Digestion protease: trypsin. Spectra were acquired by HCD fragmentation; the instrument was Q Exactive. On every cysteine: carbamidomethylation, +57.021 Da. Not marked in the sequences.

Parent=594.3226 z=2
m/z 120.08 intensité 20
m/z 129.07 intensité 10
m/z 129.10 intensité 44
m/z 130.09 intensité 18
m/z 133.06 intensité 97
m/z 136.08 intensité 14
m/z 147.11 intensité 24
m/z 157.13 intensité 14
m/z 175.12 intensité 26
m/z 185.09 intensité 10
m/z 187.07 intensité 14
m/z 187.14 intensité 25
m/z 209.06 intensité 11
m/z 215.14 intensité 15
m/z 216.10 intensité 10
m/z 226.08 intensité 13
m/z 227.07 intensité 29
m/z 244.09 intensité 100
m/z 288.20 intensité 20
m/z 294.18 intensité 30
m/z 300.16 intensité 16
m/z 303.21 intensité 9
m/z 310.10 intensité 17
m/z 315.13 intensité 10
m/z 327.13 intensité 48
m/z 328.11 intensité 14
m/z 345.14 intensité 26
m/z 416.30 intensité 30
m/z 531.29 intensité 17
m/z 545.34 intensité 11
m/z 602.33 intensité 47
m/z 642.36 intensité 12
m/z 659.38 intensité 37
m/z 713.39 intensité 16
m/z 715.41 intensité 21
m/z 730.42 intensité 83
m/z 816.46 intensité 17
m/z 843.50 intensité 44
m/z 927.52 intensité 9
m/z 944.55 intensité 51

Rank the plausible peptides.
DQTLANELRK
P(correct): 99%
Runners-up: none

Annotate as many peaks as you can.
147.11: y1 +K, 303.21: y2 +R, 416.30: y3 +L, 545.34: y4 +E, 659.38: y5 +N, 730.42: y6 +A, 843.50: y7 +L, 944.55: y8 +T, 244.09: b2 +DQ, 345.14: b3 +T, 129.10: y1-H2O, 130.09: y1-NH3, 642.36: y5-NH3, 713.39: y6-NH3, 927.52: y8-NH3, 226.08: b2-H2O, 227.07: b2-NH3, 327.13: b3-H2O, 216.10: a2, 187.14: internal-TL-CO, 215.14: internal-TL, 315.13: internal-ANE

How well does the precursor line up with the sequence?
We calculate m/z 594.3226, so the error is 0.0 ppm.

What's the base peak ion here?
The ion observed at m/z 244.09 is b2. It represents the first 2 residues (DQ), charge 1+.

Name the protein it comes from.
Alpha-actinin, sarcomeric (Actn, P18091), residues 647 to 656.

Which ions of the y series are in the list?
y1, y2, y3, y4, y5, y6, y7 and y8.